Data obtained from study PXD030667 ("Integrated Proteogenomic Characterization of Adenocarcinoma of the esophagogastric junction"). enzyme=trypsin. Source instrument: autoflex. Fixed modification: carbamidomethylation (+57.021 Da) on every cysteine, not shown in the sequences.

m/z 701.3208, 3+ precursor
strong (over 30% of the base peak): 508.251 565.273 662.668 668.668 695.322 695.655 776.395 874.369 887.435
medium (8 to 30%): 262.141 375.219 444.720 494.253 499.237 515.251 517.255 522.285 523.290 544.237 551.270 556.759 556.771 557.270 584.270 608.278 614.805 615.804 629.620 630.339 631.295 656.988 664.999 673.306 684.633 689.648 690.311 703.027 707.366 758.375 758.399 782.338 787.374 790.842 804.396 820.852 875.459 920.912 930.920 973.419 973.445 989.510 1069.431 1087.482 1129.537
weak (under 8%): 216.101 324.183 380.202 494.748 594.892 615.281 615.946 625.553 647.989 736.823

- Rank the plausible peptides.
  {"ELHHLQEQNVS(ph)NAFLDK": 0.99}

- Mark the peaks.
  695.655 [p-NH3+++], 874.369 [y7+], 508.251 [b8++], 668.668 [p-H3PO4+++], 565.273 [b9++], 887.435 [b7+], 695.322 [p-H2O+++], 776.395 [y7-H3PO4+], 973.445 [y8+], 875.459 [y8-H3PO4+], 989.510 [y9-H3PO4+], 707.366 [y6+], 614.805 [b10++], 375.219 [y3+], 262.141 [y2+], 1129.537 [b9+], 556.759 [b9-NH3++], 920.912 [b15++], 522.285 [y4+], 782.338 [b13-NH3++], 1087.482 [y9+], 630.339 [b5+], 499.237 [b4-H2O+], 790.842 [b13++], 608.278 [y10++], 517.255 [b4+], 758.399 [b6+], 544.237 [y9++], 736.823 [y12++]